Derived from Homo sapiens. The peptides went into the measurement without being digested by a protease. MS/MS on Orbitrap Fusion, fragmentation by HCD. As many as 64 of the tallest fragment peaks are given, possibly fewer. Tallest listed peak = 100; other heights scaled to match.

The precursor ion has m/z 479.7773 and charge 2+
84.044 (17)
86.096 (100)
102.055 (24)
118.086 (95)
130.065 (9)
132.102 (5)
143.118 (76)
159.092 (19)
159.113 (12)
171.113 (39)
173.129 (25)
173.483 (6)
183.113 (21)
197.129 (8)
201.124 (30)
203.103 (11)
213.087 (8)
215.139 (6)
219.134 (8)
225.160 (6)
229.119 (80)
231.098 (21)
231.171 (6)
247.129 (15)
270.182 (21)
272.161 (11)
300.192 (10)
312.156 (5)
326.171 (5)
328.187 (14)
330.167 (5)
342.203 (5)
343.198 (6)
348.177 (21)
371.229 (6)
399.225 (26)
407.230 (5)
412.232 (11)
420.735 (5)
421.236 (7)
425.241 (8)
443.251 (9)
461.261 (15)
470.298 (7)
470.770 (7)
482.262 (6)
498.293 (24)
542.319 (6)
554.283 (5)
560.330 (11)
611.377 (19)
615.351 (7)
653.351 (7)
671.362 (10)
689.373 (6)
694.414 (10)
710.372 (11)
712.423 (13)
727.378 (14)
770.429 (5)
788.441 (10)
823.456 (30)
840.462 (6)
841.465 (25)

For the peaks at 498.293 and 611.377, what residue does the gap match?
A difference of 113.084 is observed; it matches leucine or isoleucine (L/I), residue mass 113.084.

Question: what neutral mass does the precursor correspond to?
957.540 Da, from (m/z − 1.00728) × 2.

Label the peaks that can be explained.
imm(E-H2O) (84.044) | imm(L/I) (86.096) | imm(E) (102.055) | y1 (118.086) | a2 (143.118) | b2 (171.113) | int(LT-H2O) (197.129) | int(TE-CO) (203.103) | int(TE-H2O) (213.087) | int(LT) (215.139) | y2-H2O (229.119) | int(TE) (231.098) | y2 (247.129) | b3 (270.182) | int(VEV) (328.187) | y3-H2O (330.167) | int(IVE) (342.203) | y3 (348.177) | a4 (371.229) | b4 (399.225) | y4-H2O (443.251) | y4 (461.261) | a5 (470.298) | precursor-H2O^2 (470.770) | b5 (498.293) | y5-H2O (542.319) | y5 (560.330) | b6 (611.377) | y6-H2O (671.362) | y6 (689.373) | b7-H2O (694.414) | b7 (712.423) | y7-H2O (770.429) | y7 (788.441) | b8-H2O (823.456) | b8 (841.465)

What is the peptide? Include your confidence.
GIVEVLTEV - 99%
Probably co-isolated: SLAAPTWLV [z=2] - b2 (201.124) | y2 (231.171) | b3 (272.161) | b4 (343.198) | y5 (615.351) | b7 (727.378) | b8 (840.462)